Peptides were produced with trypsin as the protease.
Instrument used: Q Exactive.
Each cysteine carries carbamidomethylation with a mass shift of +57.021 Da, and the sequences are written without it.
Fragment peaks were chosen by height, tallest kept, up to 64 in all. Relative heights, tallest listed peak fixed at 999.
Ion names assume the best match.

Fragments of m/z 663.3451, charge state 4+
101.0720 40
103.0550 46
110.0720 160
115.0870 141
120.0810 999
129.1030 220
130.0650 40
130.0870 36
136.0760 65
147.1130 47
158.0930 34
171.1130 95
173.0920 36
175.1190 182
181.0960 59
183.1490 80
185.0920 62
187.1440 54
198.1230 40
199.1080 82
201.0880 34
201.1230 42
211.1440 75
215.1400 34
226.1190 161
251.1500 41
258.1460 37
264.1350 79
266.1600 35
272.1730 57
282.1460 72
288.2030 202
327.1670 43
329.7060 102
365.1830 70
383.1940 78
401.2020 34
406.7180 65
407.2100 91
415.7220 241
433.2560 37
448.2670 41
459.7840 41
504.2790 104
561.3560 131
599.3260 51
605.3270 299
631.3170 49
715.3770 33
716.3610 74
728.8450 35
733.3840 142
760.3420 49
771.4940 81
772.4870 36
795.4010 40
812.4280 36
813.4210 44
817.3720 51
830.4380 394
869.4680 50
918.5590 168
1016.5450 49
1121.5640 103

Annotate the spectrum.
{"120.08": "imm(F)", "830.44": "y7", "605.33": "y5", "415.72": "y7^2", "288.20": "y2", "175.12": "y1", "918.56": "b8-H3PO4", "226.12": "int PQ", "110.07": "imm(H)", "733.38": "y6", "561.36": "b5-H3PO4", "504.28": "y4", "1121.56": "y10", "329.71": "b6-H3PO4^2", "171.11": "int IG", "407.21": "y7-NH3^2", "199.11": "int PT", "771.49": "b7-H3PO4", "183.15": "int LP-CO", "211.14": "int LP", "716.36": "b19^3", "406.72": "y7-H2O^2", "181.10": "int PT-H2O", "187.14": "int TI-CO", "869.47": "b7", "1016.55": "b8", "813.42": "y7-NH3", "327.17": "int PQT", "448.27": "b4-H3PO4", "251.15": "int HL", "459.78": "b8-H3PO4^2", "198.12": "int PQ-CO", "101.07": "imm(Q)", "258.15": "int IGS", "812.43": "y7-H2O", "266.16": "b2", "158.09": "y1-NH3", "215.14": "int TI", "401.20": "int PTTT", "715.38": "y6-H2O"}

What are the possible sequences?
* KHLS(+79.97)LPLFPTTTIGSFPQTSEIR (confidence 99%)

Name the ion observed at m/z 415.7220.
The peak at m/z 415.7220 is y7^2: the last 7 residues (PQTSEIR), charge 2+.

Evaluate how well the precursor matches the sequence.
A theoretical m/z of 663.3465 puts the error at -2.1 ppm.

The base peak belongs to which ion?
What appears at m/z 120.0810 is imm(F), namely the immonium ion of phenylalanine.